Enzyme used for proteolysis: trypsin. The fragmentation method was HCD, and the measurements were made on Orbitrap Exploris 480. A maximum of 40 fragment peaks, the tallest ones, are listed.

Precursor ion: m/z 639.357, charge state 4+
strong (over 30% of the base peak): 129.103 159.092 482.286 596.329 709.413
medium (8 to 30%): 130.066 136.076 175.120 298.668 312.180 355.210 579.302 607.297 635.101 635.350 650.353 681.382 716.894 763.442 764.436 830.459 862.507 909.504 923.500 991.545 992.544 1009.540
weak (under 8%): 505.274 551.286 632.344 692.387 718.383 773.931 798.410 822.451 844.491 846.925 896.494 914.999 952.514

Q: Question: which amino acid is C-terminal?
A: R (arginine).

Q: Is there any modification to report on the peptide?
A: No, none.

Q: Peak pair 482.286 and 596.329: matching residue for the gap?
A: It works out to 114.043, which fits asparagine (N) (residue mass 114.043).

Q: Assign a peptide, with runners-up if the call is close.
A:
1. TGYKTVLVEKNQALGGWLNGLHR	99%

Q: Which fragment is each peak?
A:
596.33: y5
159.09: immonium W
709.41: y6
482.29: y4
862.51: b8
830.46: b16++
763.44: b7
1009.54: y9
175.12: y1
650.35: b6
312.18: y2
136.08: immonium Y
992.54: b9 isotope
923.50: b17++
579.30: y5-NH3
355.21: y6++
716.89: b13++
991.55: b9
635.10: precursor-NH3++++
681.38: b12++
298.67: y5++
764.44: b14-H2O++
635.35: precursor-NH3++++ isotope
718.38: y13++
551.29: b5
952.51: y8
915.00: b17-NH3++
505.27: y9++
896.49: y16++
692.39: y6-NH3
632.34: b6-H2O
844.49: b8-H2O

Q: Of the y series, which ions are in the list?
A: y1, y2, y4, y5, y6, y8, y9, y13 and y16.

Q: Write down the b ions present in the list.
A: b5, b6, b7, b8, b9, b12, b13, b16 and b17.

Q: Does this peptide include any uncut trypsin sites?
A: Count: 2. Location: after K4 and K10.

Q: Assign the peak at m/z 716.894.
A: You are looking at b13++ at m/z 716.894, which corresponds to the first 13 residues (TGYKTVLVEKNQA), charge 2+.